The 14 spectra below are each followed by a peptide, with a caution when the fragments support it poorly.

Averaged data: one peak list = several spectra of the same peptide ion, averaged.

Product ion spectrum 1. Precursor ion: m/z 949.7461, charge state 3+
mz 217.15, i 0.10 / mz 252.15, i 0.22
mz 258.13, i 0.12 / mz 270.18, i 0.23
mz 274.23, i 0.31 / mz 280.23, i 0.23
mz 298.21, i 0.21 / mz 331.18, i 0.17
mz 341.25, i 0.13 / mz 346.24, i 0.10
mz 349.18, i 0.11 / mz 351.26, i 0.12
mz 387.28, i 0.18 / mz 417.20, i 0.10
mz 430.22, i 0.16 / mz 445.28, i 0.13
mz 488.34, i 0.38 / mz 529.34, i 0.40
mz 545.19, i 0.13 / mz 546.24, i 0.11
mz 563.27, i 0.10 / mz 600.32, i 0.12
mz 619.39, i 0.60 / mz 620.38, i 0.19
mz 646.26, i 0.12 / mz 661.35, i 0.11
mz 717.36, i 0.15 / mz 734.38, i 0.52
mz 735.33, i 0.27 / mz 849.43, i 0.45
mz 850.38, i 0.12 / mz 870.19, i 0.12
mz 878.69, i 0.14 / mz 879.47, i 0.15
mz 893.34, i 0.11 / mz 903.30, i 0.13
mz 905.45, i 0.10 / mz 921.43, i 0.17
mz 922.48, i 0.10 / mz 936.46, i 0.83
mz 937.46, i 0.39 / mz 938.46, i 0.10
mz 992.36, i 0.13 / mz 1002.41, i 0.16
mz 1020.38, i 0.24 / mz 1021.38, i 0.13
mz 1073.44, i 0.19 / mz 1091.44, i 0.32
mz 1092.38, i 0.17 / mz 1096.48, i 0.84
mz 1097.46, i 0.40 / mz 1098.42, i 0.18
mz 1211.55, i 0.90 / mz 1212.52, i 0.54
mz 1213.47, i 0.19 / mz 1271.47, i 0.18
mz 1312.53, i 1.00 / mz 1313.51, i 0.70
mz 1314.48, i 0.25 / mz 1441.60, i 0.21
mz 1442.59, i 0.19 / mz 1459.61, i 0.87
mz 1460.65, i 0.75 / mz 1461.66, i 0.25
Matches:
1. GDGFDN(+0.98)GAWVAPTVFTDC(+57.02)SDDMTIVR	99%
Source protein: Betaine aldehyde dehydrogenase (betB, P17445)
Identified fragments: 1312.53 y11 | 1211.55 y10 | 1459.61 y12 | 1096.48 y9 | 936.46 y8 | 1460.65 y12 isotope | 1313.51 y11 isotope | 619.39 y5 | 1212.52 y10 isotope | 734.38 y6 | 849.43 y7 | 1097.46 y9 isotope | 937.46 y8 isotope | 488.34 y4 | 1091.44 b11 | 274.23 y2 | 1020.38 b10 | 1441.60 y12-H2O | 1073.44 b11-H2O | 620.38 y5 isotope | 387.28 y3 | 921.43 b9 | 1092.38 b11 isotope | 1002.41 b10-H2O | 717.36 y6-NH3 | 1021.38 b10 isotope | 903.30 b9-H2O | 646.26 b7-H2O | 850.38 y7 isotope | 349.18 a4 | 893.34 a9 | 905.45 y16-H2O 2+ | 922.48 b9 isotope

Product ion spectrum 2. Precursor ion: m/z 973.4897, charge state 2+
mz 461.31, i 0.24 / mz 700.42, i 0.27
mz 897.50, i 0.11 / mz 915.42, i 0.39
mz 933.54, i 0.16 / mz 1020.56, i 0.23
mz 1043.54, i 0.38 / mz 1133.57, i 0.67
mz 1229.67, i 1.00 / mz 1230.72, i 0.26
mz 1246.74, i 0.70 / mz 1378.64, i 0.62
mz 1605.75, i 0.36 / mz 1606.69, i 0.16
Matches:
1. QIVLNC(+45.99)GEEPSVVANTVK	90%
Source protein: Chaperonin GroEL (groEL, P0A6F5)
Identified fragments: 1229.67 y12 | 1378.64 y13 | 1043.54 y10 | 1605.75 y15 | 700.42 b6-NH3 | 1230.72 y12 isotope | 461.31 y4 | 1606.69 y15 isotope | 897.50 y9-NH3

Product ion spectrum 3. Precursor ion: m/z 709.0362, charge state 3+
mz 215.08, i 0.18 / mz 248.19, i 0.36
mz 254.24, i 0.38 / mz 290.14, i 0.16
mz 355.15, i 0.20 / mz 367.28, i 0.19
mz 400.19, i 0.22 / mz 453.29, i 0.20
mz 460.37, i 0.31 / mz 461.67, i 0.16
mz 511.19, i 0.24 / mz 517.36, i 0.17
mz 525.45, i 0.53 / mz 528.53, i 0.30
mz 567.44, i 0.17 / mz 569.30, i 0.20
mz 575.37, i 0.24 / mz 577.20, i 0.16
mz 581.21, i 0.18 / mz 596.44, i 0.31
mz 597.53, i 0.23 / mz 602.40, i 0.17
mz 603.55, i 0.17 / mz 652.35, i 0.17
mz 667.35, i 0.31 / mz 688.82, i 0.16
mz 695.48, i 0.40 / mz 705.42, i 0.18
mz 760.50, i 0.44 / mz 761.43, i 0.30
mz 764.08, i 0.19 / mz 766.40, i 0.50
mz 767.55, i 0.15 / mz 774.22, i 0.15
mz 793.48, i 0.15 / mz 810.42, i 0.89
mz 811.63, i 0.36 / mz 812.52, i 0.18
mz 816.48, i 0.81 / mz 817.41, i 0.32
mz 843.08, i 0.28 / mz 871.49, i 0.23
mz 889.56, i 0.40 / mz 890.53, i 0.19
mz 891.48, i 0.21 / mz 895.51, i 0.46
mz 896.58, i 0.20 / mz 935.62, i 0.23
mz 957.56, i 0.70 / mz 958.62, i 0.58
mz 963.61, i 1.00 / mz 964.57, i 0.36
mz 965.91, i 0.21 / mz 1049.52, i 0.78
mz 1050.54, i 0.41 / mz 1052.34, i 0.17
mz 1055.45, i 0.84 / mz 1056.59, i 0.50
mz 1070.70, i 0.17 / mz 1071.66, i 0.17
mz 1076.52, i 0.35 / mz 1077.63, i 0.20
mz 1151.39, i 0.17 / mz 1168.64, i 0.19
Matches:
1. KPDAALVDFL(+6.02)C(+57.02)ENADVITK	99%
Source protein: N-acetylglucosamine-6-phosphate deacetylase (nagA, P0AF18)
Identified fragments: 810.42 b8 | 1049.52 y9 | 957.56 b9 | 525.45 y9 2+ | 760.50 y7 | 1050.54 y9 isotope | 889.56 y8 | 695.48 b7 | 248.19 y2 | 1076.52 b10 | 596.44 b6 | 460.37 y4 | 575.37 y5 | 871.49 y8-H2O | 1077.63 b10 isotope | 890.53 y8 isotope | 1168.64 y10 | 793.48 b8-NH3

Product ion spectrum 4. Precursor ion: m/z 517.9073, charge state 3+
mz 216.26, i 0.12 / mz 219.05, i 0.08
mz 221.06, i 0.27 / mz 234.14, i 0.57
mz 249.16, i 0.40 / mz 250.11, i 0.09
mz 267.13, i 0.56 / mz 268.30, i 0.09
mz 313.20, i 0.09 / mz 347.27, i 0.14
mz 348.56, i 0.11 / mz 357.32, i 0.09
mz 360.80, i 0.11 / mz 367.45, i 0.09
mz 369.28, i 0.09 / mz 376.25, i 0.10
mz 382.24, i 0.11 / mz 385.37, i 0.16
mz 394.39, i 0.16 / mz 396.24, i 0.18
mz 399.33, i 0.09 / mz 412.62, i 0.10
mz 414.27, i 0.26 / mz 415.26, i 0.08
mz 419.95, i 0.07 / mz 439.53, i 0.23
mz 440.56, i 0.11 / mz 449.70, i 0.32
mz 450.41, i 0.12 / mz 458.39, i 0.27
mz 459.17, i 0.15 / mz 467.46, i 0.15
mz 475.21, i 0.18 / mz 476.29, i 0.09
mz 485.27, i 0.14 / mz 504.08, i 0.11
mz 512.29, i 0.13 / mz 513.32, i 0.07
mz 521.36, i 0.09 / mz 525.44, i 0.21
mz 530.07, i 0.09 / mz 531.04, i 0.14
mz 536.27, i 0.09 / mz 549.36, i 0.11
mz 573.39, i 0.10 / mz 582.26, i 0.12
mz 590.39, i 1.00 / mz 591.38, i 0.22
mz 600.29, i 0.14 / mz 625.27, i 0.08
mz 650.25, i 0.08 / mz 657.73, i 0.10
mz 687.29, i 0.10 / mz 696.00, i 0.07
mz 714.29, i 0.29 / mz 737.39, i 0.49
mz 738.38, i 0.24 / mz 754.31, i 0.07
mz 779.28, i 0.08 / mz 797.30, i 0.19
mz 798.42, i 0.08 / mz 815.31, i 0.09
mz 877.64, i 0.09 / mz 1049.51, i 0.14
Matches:
1. EHFAN(+0.98)GGTFDQISK	99%
Source protein: Sulfate-binding protein (sbp, P0AG78)
Identified fragments: 590.39 y5 | 234.14 y2 | 267.13 b2 | 737.39 y6 | 249.16 b2-H2O | 714.29 b7 | 414.27 b3 | 738.38 y6 isotope | 591.38 y5 isotope | 797.30 b8-H2O | 475.21 y4 | 600.29 b5 | 347.27 y3 | 485.27 b4 | 582.26 b5-H2O | 815.31 b8 | 369.28 y6 2+ | 399.33 b8-H2O 2+ | 415.26 b3 isotope | 798.42 b8-H2O isotope | 419.95 y7 2+

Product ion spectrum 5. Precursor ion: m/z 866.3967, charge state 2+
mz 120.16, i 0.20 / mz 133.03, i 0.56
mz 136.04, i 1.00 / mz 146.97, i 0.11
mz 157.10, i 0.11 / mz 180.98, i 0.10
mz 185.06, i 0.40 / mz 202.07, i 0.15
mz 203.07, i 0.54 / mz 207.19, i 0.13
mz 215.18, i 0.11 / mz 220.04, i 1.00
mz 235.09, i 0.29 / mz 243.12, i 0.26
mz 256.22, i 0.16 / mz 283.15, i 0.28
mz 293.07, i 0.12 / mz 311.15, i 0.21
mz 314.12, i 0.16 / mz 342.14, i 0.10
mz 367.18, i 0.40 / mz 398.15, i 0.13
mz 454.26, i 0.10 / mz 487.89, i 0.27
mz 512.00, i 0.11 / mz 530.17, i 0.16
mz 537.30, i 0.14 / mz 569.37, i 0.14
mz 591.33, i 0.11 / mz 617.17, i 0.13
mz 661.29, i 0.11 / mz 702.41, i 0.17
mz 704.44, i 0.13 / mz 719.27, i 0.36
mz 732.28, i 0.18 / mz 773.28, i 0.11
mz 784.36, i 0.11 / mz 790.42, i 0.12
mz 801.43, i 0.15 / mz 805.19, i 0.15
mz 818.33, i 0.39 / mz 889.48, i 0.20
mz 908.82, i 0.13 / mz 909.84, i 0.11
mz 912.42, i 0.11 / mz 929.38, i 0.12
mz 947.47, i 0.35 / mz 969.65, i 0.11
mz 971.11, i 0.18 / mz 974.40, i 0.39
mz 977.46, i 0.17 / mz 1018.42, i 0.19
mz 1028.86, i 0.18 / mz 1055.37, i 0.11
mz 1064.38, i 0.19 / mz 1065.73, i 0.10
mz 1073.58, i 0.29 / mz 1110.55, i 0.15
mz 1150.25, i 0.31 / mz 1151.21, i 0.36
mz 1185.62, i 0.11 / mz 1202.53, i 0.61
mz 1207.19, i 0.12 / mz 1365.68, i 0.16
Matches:
1. LAAPSEYNQVEYFSN	99%
Source protein: Cytochrome bo(3) ubiquinol oxidase subunit 2 (cyoA, P0ABJ1)
Identified fragments: 220.04 y2 | 136.04 Y immonium | 1202.53 b11 | 133.03 y1 | 203.07 y2-NH3 | 185.06 b2 | 367.18 y3 | 974.40 b9 | 1073.58 b10 | 120.16 F immonium | 732.28 b7 | 530.17 y4 | 1365.68 b12 | 256.22 b3 | 202.07 y2-H2O | 569.37 b6 | 157.10 a2

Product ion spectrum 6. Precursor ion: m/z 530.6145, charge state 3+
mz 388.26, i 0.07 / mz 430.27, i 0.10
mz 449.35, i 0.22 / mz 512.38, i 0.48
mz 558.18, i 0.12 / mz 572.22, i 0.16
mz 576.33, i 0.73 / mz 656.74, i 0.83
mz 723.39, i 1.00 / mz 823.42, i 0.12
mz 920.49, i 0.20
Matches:
1. LLVAGC(+57.02)GPVFQLC(+57.02)R	60%
2. something unlisted	40%
Identified fragments: 723.39 y5 | 576.33 y4 | 572.22 b11 2+ | 558.18 y4-H2O | 430.27 y3-H2O

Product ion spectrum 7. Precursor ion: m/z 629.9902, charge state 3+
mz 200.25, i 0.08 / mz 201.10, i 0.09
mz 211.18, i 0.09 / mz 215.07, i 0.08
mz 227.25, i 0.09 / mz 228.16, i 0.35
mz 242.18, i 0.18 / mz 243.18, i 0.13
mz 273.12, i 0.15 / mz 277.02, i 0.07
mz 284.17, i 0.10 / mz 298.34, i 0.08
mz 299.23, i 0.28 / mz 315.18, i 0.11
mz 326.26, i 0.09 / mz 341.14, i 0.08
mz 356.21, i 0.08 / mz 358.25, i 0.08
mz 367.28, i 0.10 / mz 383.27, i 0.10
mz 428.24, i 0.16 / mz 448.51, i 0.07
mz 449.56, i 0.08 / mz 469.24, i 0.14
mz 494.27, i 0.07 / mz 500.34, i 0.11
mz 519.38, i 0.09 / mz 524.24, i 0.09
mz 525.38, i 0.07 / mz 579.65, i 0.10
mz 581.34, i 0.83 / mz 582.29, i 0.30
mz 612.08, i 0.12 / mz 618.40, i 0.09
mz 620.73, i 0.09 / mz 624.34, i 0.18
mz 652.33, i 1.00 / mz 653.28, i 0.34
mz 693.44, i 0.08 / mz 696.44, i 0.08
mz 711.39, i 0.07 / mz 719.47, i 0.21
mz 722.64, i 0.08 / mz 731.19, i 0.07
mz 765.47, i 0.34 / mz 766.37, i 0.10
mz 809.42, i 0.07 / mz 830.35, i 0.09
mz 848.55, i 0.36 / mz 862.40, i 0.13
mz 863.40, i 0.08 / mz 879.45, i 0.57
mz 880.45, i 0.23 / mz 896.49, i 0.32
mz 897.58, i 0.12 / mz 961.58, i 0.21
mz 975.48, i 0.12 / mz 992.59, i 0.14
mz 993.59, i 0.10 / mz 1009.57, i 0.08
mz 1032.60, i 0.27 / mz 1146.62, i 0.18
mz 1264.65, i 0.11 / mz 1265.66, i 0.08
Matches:
1. IQGEPVSGQLNLAGSFDR	99%
Source protein: Translocation and assembly module subunit TamB (tamB, P39321)
Identified fragments: 652.33 y6 | 581.34 y5 | 879.45 y8 | 848.55 b17-H2O 2+ | 653.28 y6 isotope | 765.47 y7 | 896.49 b9 | 582.29 y5 isotope | 299.23 b3 | 880.45 y8 isotope | 242.18 b2 | 624.34 b6 | 428.24 b4 | 273.12 y2-NH3 | 992.59 y9 | 862.40 y8-NH3 | 975.48 y9-NH3 | 897.58 b9 isotope | 1264.65 y12 | 383.27 y7 2+ | 766.37 y7 isotope | 993.59 y9 isotope | 524.24 y4 | 1009.57 b10 | 693.44 b7-H2O | 863.40 y8-NH3 isotope | 1265.66 y12 isotope | 711.39 b7 | 731.19 y14 2+

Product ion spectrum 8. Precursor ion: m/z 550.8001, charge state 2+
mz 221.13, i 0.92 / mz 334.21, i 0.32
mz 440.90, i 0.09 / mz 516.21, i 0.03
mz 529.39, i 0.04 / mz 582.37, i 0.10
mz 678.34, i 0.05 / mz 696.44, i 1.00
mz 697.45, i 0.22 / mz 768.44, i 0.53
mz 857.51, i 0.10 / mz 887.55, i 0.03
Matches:
1. GYLADVEL(+6.02)SK	90%
Source protein: ATP synthase subunit alpha (atpA, P0ABB0)
Identified fragments: 696.44 y6 | 221.13 b2 | 334.21 b3 | 697.45 y6 isotope | 440.90 y8 2+ | 678.34 y6-H2O

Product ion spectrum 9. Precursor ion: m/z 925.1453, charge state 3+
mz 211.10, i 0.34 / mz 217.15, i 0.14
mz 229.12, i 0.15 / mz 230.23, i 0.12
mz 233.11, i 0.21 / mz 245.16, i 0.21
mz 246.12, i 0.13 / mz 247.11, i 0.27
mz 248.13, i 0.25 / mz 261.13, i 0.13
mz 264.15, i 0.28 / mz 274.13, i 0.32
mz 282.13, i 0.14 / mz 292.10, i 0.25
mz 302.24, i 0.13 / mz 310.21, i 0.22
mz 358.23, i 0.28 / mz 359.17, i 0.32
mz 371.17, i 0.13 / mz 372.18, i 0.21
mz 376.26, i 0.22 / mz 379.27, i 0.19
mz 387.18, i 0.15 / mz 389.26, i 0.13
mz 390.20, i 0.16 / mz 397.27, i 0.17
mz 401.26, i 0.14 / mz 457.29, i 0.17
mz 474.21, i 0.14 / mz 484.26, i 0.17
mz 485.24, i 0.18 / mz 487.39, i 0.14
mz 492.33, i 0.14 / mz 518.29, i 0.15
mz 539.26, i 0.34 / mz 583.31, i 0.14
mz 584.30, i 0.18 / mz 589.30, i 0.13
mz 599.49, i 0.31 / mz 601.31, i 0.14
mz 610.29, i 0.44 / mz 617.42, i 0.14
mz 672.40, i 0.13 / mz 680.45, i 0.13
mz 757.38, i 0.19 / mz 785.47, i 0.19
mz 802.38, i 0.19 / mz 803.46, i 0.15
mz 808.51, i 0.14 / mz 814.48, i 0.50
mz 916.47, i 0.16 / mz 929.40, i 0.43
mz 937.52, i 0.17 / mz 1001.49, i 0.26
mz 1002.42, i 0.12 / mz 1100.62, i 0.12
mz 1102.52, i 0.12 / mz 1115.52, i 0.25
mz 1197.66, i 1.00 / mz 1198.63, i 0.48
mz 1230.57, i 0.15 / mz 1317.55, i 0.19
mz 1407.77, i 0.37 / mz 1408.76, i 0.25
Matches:
1. AAMLQTGEAQFAFPIPYEQATL(+6.02)LEK	90%
Source protein: Glutathione-binding protein GsiB (gsiB, P75797)
Identified fragments: 1197.66 y10 | 1198.63 y10 isotope | 610.29 b12 2+ | 1407.77 y12 | 359.17 a4 | 274.13 b3 | 599.49 y10 2+ | 1001.49 b10 | 1408.76 y12 isotope | 372.18 y3-NH3 | 802.38 b8 | 937.52 y8 | 387.18 b4 | 601.31 b12-H2O 2+ | 808.51 y7 | 389.26 y3 | 680.45 y6 | 371.17 y3-H2O | 1002.42 b10 isotope | 1100.62 y9

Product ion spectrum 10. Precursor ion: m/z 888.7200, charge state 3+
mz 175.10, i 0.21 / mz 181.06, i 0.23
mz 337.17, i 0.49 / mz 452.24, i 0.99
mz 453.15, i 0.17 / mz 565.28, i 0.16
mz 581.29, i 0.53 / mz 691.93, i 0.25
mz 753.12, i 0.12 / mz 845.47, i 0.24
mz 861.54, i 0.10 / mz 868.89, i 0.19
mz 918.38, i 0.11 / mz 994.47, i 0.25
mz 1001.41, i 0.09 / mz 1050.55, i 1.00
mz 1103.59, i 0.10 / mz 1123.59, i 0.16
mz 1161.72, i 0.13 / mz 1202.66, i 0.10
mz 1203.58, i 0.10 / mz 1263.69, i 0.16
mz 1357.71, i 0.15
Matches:
1. Q(-17.03)PQDIDTM(+15.99)FTFSMEGNNQPTAHR	65%
2. Q(-17.03)PQDIDTMFTFSM(+15.99)EGNNQPTAHR	25%
Localization is not certain.
Source protein: NADH-quinone oxidoreductase subunit G (nuoG, P33602)
Identified fragments for the first candidate: 1050.55 y18 2+ | 452.24 b4 | 581.29 y5 | 337.17 b3 | 994.47 y9 | 181.06 a2 | 175.10 y1 | 868.89 y15 2+ | 453.15 b4 isotope | 565.28 b5 | 1123.59 y10

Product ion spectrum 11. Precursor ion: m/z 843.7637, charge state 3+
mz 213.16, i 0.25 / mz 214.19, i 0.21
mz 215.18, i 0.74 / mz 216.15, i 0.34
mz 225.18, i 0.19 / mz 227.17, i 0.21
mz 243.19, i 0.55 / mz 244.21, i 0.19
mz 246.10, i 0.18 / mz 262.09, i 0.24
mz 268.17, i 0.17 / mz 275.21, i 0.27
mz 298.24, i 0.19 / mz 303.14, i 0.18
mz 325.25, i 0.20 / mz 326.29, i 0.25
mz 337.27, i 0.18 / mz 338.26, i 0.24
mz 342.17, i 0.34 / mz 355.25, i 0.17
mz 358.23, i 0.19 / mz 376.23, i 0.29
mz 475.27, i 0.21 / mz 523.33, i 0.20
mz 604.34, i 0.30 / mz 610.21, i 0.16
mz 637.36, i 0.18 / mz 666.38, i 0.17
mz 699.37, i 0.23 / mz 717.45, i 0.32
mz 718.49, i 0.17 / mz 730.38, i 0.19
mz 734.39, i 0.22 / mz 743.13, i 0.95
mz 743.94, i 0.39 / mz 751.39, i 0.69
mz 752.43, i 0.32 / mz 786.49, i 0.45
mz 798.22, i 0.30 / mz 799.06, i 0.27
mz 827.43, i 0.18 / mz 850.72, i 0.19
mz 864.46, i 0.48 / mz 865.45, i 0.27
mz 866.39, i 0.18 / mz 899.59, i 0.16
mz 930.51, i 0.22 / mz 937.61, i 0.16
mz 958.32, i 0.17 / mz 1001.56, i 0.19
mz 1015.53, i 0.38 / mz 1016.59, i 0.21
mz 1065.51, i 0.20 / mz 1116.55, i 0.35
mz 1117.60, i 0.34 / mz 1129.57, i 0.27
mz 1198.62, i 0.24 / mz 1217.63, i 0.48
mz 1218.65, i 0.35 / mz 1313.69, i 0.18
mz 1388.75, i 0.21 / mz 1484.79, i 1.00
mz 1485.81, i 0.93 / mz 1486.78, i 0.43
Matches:
1. ELVNTC(+57.02)LSQPGLTTGQLLEHYR	99%
Source protein: DNA primase (dnaG, P0ABS5)
Identified fragments: 1484.79 y13 | 743.13 y13 2+ | 1485.81 y13 isotope | 215.18 a2 | 243.19 b2 | 1217.63 y10 | 786.49 b15 2+ | 1015.53 y8 | 1116.55 y9 | 1218.65 y10 isotope | 342.17 b3 | 717.45 y5 | 604.34 y4 | 338.26 y2 | 699.37 b6-H2O or y5-H2O | 475.27 y3 | 1016.59 y8 isotope | 523.33 b9 2+ | 730.38 y19 3+ | 225.18 b2-H2O | 850.72 y15 2+ or b16 2+ | 1313.69 y11-NH3 | 718.49 y5 isotope

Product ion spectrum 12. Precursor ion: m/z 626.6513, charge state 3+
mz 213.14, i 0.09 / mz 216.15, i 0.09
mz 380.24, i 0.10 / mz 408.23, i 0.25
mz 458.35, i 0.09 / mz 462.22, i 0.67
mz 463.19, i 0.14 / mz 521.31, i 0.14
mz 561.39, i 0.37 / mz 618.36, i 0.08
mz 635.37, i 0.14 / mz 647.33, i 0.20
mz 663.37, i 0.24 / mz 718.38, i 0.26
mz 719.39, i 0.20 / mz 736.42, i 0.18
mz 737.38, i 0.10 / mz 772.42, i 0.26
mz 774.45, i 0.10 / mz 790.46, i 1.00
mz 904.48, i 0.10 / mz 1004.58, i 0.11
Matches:
1. Q(-17.03)QPYFLNTLQTVASER	90%
Source protein: Uracil-DNA glycosylase (ung, P12295)
Identified fragments: 790.46 y7 | 462.22 y4 | 561.39 y5 | 772.42 y7-H2O | 647.33 b5 | 463.19 y4 isotope | 1004.58 y9

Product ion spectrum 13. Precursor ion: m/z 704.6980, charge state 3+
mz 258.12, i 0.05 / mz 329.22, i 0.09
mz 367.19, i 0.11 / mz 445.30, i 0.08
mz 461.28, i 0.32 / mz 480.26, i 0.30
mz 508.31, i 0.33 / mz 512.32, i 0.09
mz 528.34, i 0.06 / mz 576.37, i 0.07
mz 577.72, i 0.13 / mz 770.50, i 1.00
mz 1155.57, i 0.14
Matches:
1. Q(-17.03)DAPLFTAIQNC(+57.02)PVLSQVK	60%
2. something unlisted	40%
Identified fragments: 770.50 y7 | 508.31 b5 | 461.28 y4 | 480.26 a5 | 1155.57 y10-NH3 | 577.72 y10-H2O 2+ | 367.19 a4

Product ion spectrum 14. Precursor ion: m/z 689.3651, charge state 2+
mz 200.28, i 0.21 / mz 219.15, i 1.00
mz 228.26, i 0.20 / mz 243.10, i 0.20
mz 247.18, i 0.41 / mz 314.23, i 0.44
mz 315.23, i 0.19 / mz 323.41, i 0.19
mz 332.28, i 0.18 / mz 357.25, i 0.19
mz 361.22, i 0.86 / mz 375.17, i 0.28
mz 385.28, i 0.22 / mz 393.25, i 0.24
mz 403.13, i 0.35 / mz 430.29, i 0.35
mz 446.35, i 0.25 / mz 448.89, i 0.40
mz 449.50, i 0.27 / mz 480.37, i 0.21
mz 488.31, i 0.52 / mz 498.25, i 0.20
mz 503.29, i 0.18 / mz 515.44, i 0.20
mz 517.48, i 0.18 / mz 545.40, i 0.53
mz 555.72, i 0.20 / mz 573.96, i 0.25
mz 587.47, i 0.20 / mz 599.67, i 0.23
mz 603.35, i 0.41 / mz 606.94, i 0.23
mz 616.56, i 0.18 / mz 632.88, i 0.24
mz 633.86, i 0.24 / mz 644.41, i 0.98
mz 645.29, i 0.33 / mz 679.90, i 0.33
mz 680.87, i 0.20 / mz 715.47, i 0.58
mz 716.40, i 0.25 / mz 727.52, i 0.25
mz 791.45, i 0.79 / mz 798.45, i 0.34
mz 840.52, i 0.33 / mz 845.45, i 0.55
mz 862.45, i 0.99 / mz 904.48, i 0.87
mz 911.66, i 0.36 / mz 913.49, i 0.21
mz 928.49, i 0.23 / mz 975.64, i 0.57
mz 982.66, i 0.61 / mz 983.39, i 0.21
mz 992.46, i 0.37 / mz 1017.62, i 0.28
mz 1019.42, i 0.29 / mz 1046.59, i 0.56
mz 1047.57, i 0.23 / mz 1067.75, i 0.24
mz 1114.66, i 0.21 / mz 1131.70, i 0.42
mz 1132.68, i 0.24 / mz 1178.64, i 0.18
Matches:
1. MSIAIM(+15.99)AGVLEAR	99%
Source protein: Bifunctional aspartokinase/homoserine dehydrogenase 1 (thrA, P00561)
Identified fragments: 219.15 b2 | 862.45 y8 | 644.41 y6 | 791.45 b8 | 715.47 y7 | 975.64 y9 | 1046.59 y10 | 488.31 y4 | 314.23 b3-H2O | 403.13 b4 | 645.29 y6 isotope | 375.17 y3 | 1047.57 y10 isotope | 385.28 b4-H2O | 1114.66 b11-H2O | 498.25 b5-H2O | 228.26 y2-H2O | 587.47 y5 | 357.25 y3-H2O | 332.28 b3

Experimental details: Species: Escherichia coli. Fragment ions were generated by HCD. Fragments were measured at unit resolution, so match them within 0.5 m/z.